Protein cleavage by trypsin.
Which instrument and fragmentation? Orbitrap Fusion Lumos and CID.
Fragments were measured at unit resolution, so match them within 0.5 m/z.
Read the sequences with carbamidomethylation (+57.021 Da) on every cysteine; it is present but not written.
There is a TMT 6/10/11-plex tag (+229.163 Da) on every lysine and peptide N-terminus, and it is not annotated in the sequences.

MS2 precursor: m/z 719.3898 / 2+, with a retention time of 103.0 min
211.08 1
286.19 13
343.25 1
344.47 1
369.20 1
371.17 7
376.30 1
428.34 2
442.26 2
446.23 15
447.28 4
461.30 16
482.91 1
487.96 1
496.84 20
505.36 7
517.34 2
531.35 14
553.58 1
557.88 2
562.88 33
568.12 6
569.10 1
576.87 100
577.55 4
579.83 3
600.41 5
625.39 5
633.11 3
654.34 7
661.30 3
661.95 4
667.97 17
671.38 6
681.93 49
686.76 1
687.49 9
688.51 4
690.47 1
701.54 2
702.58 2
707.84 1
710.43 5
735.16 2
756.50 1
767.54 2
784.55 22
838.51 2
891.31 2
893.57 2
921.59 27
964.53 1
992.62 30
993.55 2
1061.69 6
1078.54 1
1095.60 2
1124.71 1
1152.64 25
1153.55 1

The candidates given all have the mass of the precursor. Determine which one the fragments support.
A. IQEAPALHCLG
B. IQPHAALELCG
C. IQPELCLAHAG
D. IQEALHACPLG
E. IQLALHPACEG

The answer is IQEALHACPLG, option D. The b and y ions that match come to 8 for A, 5 for B, 5 for C, 19 for D and 3 for E.

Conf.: almost certain
Ion assignments: y(3) 286.19; y(4)-H2O 428.34; y(4) 446.23; y(4) M+1 447.28; b(6)++ 461.30; b(7)++ 496.84; y(5) 517.34; b(8)++ 576.87; b(3) 600.41; b(9)++ 625.39; b(4) 671.38; b(10)++ 681.93; precursor-H2O++ 710.43; b(5) 784.55; y(8) 838.51; a(6) 893.57; b(6) 921.59; b(7) 992.62; b(7) M+1 993.55; b(8) 1152.64; b(8) M+1 1153.55